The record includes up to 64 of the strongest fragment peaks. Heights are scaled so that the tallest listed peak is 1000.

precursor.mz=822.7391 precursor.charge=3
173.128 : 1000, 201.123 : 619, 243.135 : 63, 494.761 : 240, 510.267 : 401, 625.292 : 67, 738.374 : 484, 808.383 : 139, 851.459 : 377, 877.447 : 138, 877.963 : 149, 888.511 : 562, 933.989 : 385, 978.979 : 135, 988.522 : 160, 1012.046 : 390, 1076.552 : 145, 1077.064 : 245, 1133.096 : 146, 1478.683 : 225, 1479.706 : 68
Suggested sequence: ADRPFSVGFAAETEHLLDYATR, 60%; else something else, 40%
Observed mass: 2465.195 Da
Identified fragments:
ion	m/z
y6	738.374
y4	510.267
y7	851.459
y8 2+	494.761
b14	1478.683
y8	988.522
b15 2+	808.383
b18 2+	978.979
y5	625.292

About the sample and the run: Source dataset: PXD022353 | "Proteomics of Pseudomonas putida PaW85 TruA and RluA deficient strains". The sample material stems from Pseudomonas putida KT2440. The digesting enzyme was trypsin. Note that the instrument was LTQ Orbitrap XL.